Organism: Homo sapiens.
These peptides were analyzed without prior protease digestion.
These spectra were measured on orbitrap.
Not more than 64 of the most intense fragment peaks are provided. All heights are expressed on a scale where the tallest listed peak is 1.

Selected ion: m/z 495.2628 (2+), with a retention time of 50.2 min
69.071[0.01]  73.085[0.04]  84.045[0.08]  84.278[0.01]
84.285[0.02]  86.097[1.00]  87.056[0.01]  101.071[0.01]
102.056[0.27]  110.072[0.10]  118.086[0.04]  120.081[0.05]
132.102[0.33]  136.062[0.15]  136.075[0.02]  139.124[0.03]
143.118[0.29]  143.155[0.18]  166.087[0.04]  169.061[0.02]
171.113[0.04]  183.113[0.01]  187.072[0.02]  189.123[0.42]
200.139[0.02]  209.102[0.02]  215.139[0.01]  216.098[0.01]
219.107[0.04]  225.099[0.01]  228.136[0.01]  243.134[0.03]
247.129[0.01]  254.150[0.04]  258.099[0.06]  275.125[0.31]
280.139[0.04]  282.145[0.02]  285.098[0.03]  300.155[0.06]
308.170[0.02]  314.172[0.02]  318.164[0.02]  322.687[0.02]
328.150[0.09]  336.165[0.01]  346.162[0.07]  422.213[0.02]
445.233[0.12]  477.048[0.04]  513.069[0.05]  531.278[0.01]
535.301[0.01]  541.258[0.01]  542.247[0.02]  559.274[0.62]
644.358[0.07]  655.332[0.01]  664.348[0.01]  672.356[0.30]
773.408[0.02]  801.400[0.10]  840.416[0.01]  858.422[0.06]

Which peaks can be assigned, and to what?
{"y1": 132.102, "y2": 189.123, "y3": 318.164, "y6": 644.358, "b2": 275.125, "b3": 346.162, "b4": 445.233, "b5": 559.274, "b5++": 280.139, "b6": 672.356, "b7": 801.400, "b8": 858.422, "y2-H2O": 171.113, "y3-H2O": 300.155, "b3-H2O": 328.150, "b5-H2O": 541.258, "b5-NH3": 542.247, "b6-NH3": 655.332, "b8-H2O": 840.416, "a2": 247.129, "a5": 531.278, "a7": 773.408, "EG-H2O internal": 169.061, "EG internal": 187.072, "NI-CO internal": 200.139, "HA internal": 209.102, "IE-CO internal": 215.139, "NI internal": 228.136, "IE internal": 243.134, "HAV internal": 308.170, "HAVN internal": 422.213, "imm(E-H2O)": 84.045, "imm(L/I)": 86.097, "imm(N)": 87.056, "imm(E)": 102.056, "imm(H)": 110.072}

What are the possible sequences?
HHAVNIEGL
Est. probability: 99%
Close rivals: none

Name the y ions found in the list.
y1, y2, y3 and y6.